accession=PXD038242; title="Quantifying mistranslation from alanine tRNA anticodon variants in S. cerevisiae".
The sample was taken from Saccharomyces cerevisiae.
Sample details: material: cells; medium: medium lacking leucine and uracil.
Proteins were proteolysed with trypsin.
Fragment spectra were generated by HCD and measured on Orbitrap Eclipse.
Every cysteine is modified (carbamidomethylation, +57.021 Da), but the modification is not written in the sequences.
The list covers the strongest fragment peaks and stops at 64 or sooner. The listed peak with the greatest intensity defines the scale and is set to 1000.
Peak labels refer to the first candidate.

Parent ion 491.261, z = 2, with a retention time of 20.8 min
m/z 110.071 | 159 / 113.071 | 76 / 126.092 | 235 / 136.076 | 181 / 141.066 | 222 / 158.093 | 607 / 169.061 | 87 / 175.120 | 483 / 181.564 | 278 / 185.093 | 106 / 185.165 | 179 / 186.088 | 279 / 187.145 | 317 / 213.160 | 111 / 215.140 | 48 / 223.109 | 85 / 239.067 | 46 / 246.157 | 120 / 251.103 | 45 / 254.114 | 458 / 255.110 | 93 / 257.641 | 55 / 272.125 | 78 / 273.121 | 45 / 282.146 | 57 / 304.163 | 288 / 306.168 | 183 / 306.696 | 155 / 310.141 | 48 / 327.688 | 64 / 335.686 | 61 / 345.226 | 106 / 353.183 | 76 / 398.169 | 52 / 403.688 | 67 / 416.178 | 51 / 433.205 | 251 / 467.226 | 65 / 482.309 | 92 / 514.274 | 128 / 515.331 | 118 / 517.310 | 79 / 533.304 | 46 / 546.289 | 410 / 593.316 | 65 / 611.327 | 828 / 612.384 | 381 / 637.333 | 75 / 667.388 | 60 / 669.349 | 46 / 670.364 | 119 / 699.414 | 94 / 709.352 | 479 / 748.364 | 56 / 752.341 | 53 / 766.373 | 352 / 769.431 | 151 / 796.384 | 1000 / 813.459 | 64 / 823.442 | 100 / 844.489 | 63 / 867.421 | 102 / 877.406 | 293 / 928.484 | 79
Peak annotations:
m/z 175.12: y1 +R
m/z 514.27: y5
m/z 257.64: y5^2
m/z 611.33: y6 +P
m/z 306.17: y6^2
m/z 185.09: b2 +[Acetyl]-AA
m/z 272.13: b3 +S
m/z 158.09: y1-NH3
m/z 254.11: b3-H2O
m/z 353.18: b4-H2O
Leading candidate: [Acetyl]-AASVPPGGQR (confidence 98%)
Matched intensity: 27% | Protein match: Protein transport protein SBH2 (SBH2, P52871) | Taxon: Saccharomyces cerevisiae | Residues the ladder does not order: A1-A2, P6-Q9
Likely co-fragmented peptide: NASYLEER, charge 2, m/z 491.24; its peaks: b2 186.09, b3 273.12, y2 304.16, y3 433.21, y4 546.29, y5 709.35, y6 796.38, y7 867.42